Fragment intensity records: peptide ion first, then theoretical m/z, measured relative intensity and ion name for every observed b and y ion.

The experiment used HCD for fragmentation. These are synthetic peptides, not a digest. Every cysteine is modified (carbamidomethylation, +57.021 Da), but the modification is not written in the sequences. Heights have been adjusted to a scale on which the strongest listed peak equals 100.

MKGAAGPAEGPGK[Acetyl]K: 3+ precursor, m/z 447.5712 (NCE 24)
m/z 870.414 intensité 6 "b10"
m/z 825.446 intensité 2 "y8"
m/z 813.392 intensité 13 "b9"
m/z 728.394 intensité 27 "y7"
m/z 684.350 intensité 41 "b8"
m/z 657.357 intensité 56 "y6"
m/z 613.313 intensité 4 "b7"
m/z 605.333 intensité 8 "y13²⁺"
m/z 541.285 intensité 1 "y12²⁺"
m/z 528.314 intensité 100 "y5"
m/z 516.260 intensité 64 "b6"
m/z 477.256 intensité 2 "y10²⁺"
m/z 471.293 intensité 63 "y4"
m/z 459.238 intensité 7 "b5"
m/z 441.738 intensité 7 "y9²⁺"
m/z 435.711 intensité 9 "b10²⁺"
m/z 413.227 intensité 26 "y8²⁺"
m/z 407.200 intensité 15 "b9²⁺"
m/z 388.201 intensité 3 "b4"
m/z 374.240 intensité 14 "y3"
m/z 342.679 intensité 21 "b8²⁺"
m/z 329.182 intensité 12 "y6²⁺"
m/z 317.218 intensité 4 "y2"
m/z 307.160 intensité 39 "b7²⁺"
m/z 264.661 intensité 36 "y5²⁺"
m/z 260.143 intensité 5 "b2"
m/z 236.150 intensité 35 "y4²⁺"
m/z 147.113 intensité 4 "y1"

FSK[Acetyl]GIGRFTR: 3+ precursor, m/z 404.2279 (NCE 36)
m/z 806.463 intensité 3 "y7"
m/z 579.336 intensité 6 "y4"
m/z 532.304 intensité 100 "y9²⁺"
m/z 488.788 intensité 34 "y8²⁺"
m/z 423.235 intensité 12 "y3"
m/z 403.735 intensité 57 "y7²⁺"
m/z 375.224 intensité 6 "y6²⁺"
m/z 318.682 intensité 8 "y5²⁺"
m/z 235.108 intensité 18 "b2"
m/z 175.119 intensité 41 "y1"

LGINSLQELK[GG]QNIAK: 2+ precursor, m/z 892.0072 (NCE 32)
m/z 1499.818 intensité 28 "y12"
m/z 1385.775 intensité 45 "y11"
m/z 1298.743 intensité 40 "y10"
m/z 1210.679 intensité 8 "b10"
m/z 1185.659 intensité 100 "y9"
m/z 1057.600 intensité 93 "y8"
m/z 968.541 intensité 17 "b9"
m/z 928.557 intensité 61 "y7"
m/z 855.457 intensité 18 "b8"
m/z 835.465 intensité 6 "y14²⁺"
m/z 815.473 intensité 75 "y6"
m/z 806.954 intensité 7 "y13²⁺"
m/z 750.412 intensité 14 "y12²⁺"
m/z 726.894 intensité 5 "b12²⁺"
m/z 726.414 intensité 12 "b7"
m/z 693.391 intensité 11 "y11²⁺"
m/z 573.336 intensité 53 "y5"
m/z 485.272 intensité 31 "b5"
m/z 445.277 intensité 35 "y4"
m/z 398.240 intensité 16 "b4"
m/z 331.234 intensité 16 "y3"
m/z 284.197 intensité 19 "b3"
m/z 218.150 intensité 51 "y2"
m/z 171.113 intensité 14 "b2"
m/z 147.113 intensité 24 "y1"

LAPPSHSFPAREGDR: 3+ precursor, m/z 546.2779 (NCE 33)
m/z 762.371 intensité 10 "y14²⁺"
m/z 726.853 intensité 39 "y13²⁺"
m/z 703.348 intensité 4 "y6"
m/z 678.326 intensité 100 "y12²⁺"
m/z 629.800 intensité 24 "y11²⁺"
m/z 586.284 intensité 10 "y10²⁺"
m/z 517.754 intensité 10 "y9²⁺"
m/z 476.210 intensité 2 "y4"
m/z 347.167 intensité 2 "y3"
m/z 185.128 intensité 8 "b2"
m/z 175.119 intensité 24 "y1"

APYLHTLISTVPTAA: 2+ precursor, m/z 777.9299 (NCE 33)
m/z 1196.667 intensité 16 "b11"
m/z 1097.599 intensité 7 "b10"
m/z 996.551 intensité 7 "b9"
m/z 909.519 intensité 24 "b8"
m/z 796.435 intensité 16 "b7"
m/z 683.351 intensité 7 "b6"
m/z 582.303 intensité 10 "b5"
m/z 455.263 intensité 5 "b8²⁺"
m/z 359.193 intensité 100 "y4"
m/z 262.140 intensité 12 "y3"
m/z 169.097 intensité 3 "b2"
m/z 161.092 intensité 13 "y2"

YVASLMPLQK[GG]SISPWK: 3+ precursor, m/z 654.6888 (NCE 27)
m/z 1428.767 intensité 3 "y11"
m/z 1297.726 intensité 33 "y10"
m/z 1200.674 intensité 3 "y9"
m/z 1087.589 intensité 5 "y8"
m/z 959.531 intensité 8 "y7"
m/z 899.998 intensité 5 "y15²⁺"
m/z 875.470 intensité 2 "b8"
m/z 850.464 intensité 59 "y14²⁺"
m/z 815.437 intensité 9 "b14²⁺"
m/z 814.945 intensité 9 "y13²⁺"
m/z 771.429 intensité 5 "y12²⁺"
m/z 762.385 intensité 1 "b7"
m/z 717.393 intensité 10 "y6"
m/z 714.887 intensité 28 "y11²⁺"
m/z 665.333 intensité 3 "b6"
m/z 649.367 intensité 100 "y10²⁺"
m/z 630.361 intensité 3 "y5"
m/z 544.298 intensité 2 "y8²⁺"
m/z 534.292 intensité 2 "b5"
m/z 517.277 intensité 11 "y4"
m/z 480.269 intensité 2 "y7²⁺"
m/z 430.245 intensité 13 "y3"
m/z 421.208 intensité 1 "b4"
m/z 334.176 intensité 4 "b3"
m/z 333.192 intensité 1 "y2"
m/z 263.139 intensité 33 "b2"
m/z 147.113 intensité 5 "y1"

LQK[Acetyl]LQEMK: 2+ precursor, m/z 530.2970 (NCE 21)
m/z 946.503 intensité 5 "y7"
m/z 913.481 intensité 5 "b7"
m/z 818.444 intensité 100 "y6"
m/z 782.441 intensité 5 "b6"
m/z 653.398 intensité 4 "b5"
m/z 648.339 intensité 52 "y5"
m/z 535.254 intensité 16 "y4"
m/z 525.340 intensité 10 "b4"
m/z 473.755 intensité 27 "y7²⁺"
m/z 412.255 intensité 27 "b3"
m/z 407.196 intensité 5 "y3"
m/z 278.153 intensité 10 "y2"
m/z 242.150 intensité 51 "b2"
m/z 147.113 intensité 5 "y1"

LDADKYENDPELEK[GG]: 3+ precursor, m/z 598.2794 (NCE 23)
m/z 1290.548 intensité 10 "b11"
m/z 1064.453 intensité 34 "b9"
m/z 844.405 intensité 5 "y6"
m/z 840.373 intensité 69 "y13²⁺"
m/z 835.383 intensité 5 "b7"
m/z 782.860 intensité 100 "y12²⁺"
m/z 766.841 intensité 11 "b13²⁺"
m/z 747.341 intensité 17 "y11²⁺"
m/z 729.378 intensité 63 "y5"
m/z 702.320 intensité 9 "b12²⁺"
m/z 689.828 intensité 6 "y10²⁺"
m/z 645.778 intensité 12 "b11²⁺"
m/z 581.257 intensité 5 "b10²⁺"
m/z 532.730 intensité 32 "b9²⁺"
m/z 503.282 intensité 17 "y3"
m/z 390.198 intensité 17 "y2"
m/z 365.193 intensité 30 "y5²⁺"
m/z 300.155 intensité 5 "b3"
m/z 261.156 intensité 53 "y1"
m/z 229.118 intensité 47 "b2"